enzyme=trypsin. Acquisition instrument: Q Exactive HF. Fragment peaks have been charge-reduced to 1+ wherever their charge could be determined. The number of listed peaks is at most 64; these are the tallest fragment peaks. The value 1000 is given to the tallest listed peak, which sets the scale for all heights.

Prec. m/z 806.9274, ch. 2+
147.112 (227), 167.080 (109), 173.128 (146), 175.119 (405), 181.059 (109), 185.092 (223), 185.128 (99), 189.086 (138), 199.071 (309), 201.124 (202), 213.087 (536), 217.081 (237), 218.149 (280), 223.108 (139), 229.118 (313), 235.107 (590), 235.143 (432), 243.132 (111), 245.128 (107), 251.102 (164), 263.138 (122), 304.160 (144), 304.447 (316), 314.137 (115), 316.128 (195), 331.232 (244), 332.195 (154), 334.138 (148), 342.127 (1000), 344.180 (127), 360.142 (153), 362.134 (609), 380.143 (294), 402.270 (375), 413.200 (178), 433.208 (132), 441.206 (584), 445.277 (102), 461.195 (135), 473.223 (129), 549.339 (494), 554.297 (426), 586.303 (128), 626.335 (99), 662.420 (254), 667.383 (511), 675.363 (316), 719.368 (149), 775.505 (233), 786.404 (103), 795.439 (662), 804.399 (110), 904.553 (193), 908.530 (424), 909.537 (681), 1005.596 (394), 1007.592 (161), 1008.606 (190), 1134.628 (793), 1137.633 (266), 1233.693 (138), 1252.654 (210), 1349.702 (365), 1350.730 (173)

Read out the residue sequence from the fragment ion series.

At charge 2+, a precursor m/z of 806.9274 gives a neutral mass of 1611.840 Da.

y ions: C-terminus first, starting mass water plus a proton (19.018):
y1 147.112: +128.094 = K
y2 218.149: +71.037 = A
y3 331.232: +113.083 = L/I
y4 402.270: +71.038 = A
y5 549.339: +147.069 = F
y6 662.420: +113.081 = L/I
y7 775.505: +113.085 = L/I
y8 904.553: +129.048 = E
y9 1005.596: +101.043 = T
y10 1134.628: +129.032 = E
y11 1233.693: +99.065 = V
The last y ion falls 379.15 short of MH+, which corresponds to unidentified residues

b ladder as read from the N-terminus, with a proton (1.007) as the base:
b2 217.081: +216.074 = a gap that may be C + L/I, or D + T, or E + S (this step gives no order)
b3 380.143: +163.062 = Y

Together the steps give {216.074}YVETELLFALAK, with each open stretch written as its mass. Mass does not tell L from I, so L stands for either.

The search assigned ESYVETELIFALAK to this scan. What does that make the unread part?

ES accounts for the 216.074 gap (calc. 216.075).
Total: 1611.840 Da calculated, 1611.840 Da from the precursor.

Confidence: very high, 99%
Ion assignments: 147.112 is y_1 | 189.086 is a_2 | 199.071 is b_2-H2O | 201.124 is y_2-NH3 | 217.081 is b_2 | 218.149 is y_2 | 331.232 is y_3 | 332.195 is internal-IFA | 344.180 is internal-TEL | 362.134 is b_3-H2O | 380.143 is b_3 | 402.270 is y_4 | 445.277 is internal-LIFA | 461.195 is b_4-H2O | 473.223 is internal-ETEL | 549.339 is y_5 | 662.420 is y_6 | 775.505 is y_7 | 904.553 is y_8 | 1005.596 is y_9 | 1134.628 is y_10 | 1233.693 is y_11